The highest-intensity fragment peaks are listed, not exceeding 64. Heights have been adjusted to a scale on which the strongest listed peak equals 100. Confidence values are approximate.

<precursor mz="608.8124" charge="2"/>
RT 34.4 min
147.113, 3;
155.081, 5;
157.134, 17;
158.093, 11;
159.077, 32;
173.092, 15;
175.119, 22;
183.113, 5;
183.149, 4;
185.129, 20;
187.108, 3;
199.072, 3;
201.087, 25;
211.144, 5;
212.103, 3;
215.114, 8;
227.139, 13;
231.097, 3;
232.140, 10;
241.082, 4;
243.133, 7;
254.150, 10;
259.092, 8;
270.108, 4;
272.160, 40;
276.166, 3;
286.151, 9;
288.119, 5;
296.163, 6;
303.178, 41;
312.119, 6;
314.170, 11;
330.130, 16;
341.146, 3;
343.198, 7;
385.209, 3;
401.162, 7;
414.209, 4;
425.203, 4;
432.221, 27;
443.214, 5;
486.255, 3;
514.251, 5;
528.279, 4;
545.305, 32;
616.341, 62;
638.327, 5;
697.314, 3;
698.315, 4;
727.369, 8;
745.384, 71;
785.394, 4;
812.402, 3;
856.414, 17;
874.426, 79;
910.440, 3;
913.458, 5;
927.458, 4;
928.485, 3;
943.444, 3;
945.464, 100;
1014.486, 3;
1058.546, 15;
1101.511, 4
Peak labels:
mz,ion
945.464,y9
874.426,y8
745.384,y7
616.341,y6
303.178,y3
272.160,b3
159.077,b2
545.305,y5
432.221,y4
201.087,internal AE
175.119,y1
185.129,internal AL
856.414,y8-H2O
157.134,internal AL-CO
330.130,internal AEE
173.092,internal AE-CO
1058.546,y10
314.170,internal LAE
158.093,y1-NH3
232.140,y2
254.150,b3-H2O
286.151,y3-NH3
215.114,y2-NH3
727.369,y7-H2O
259.092,internal EE
243.133,internal LE
343.198,b4
312.119,internal AEE-H2O
296.163,internal LAE-H2O
443.214,internal LAEE
927.458,y9-H2O
241.082,internal EE-H2O
414.209,y4-H2O
528.279,y5-NH3
231.097,internal EE-CO
385.209,internal ALAE
What it could be:
  SALAEEALEAGR (very strong, 99%)
Modified residues: none
Elemental formula: C50H85N15O20
Theoretical neutral mass: 1215.6095 Da
Bond coverage: 10 of 11
From protein: Clustered mitochondria protein homolog (CLU1, A0A175VY37)

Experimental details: This one is from Madurella mycetomatis. Sample conditions: strain: MM55; material: mycelia; treatment: iron limitation; time: 7 days; medium: iron-deplete yeast nitrogen base with glucose and glutamine, pH 6.5; extract: SDS lysate, FASP tryptic digest. Digest: trypsin. The spectra come from Q Exactive, and fragmentation was by HCD.